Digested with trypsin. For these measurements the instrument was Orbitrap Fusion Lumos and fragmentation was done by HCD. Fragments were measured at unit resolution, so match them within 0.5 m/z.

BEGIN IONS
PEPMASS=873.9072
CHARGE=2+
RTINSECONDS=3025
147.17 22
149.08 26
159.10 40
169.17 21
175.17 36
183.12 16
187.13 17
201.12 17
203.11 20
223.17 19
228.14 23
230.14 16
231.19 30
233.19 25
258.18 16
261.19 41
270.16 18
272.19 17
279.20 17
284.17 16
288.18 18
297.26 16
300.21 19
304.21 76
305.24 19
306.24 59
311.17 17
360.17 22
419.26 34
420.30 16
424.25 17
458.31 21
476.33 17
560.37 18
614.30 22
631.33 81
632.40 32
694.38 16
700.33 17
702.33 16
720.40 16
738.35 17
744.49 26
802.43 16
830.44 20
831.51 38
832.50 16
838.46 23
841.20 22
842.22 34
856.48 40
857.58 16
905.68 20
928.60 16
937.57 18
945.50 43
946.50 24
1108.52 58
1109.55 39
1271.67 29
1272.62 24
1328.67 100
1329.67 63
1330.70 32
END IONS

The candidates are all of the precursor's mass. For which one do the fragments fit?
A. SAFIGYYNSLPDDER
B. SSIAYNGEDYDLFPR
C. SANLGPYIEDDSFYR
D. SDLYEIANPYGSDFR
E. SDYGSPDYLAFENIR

It's A: SAFIGYYNSLPDDER. Ion matches (b and y): 15 for A, 8 for B, 5 for C, 5 for D and 4 for E.

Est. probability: 0.99
Assigned peaks: [(159.10, "b2"), (175.17, "y1"), (288.18, "b3-H2O"), (304.21, "y2"), (306.24, "b3"), (419.26, "y3 or b4"), (458.31, "b5-H2O"), (476.33, "b5"), (614.30, "y5-NH3"), (631.33, "y5"), (632.40, "y5 iso1"), (744.49, "y6"), (802.43, "b7"), (830.44, "y14 2+"), (831.51, "y7"), (832.50, "y7 iso1"), (945.50, "y8"), (946.50, "y8 iso1"), (1108.52, "y9"), (1109.55, "y9 iso1"), (1271.67, "y10"), (1272.62, "y10 iso1"), (1328.67, "y11"), (1329.67, "y11 iso1")]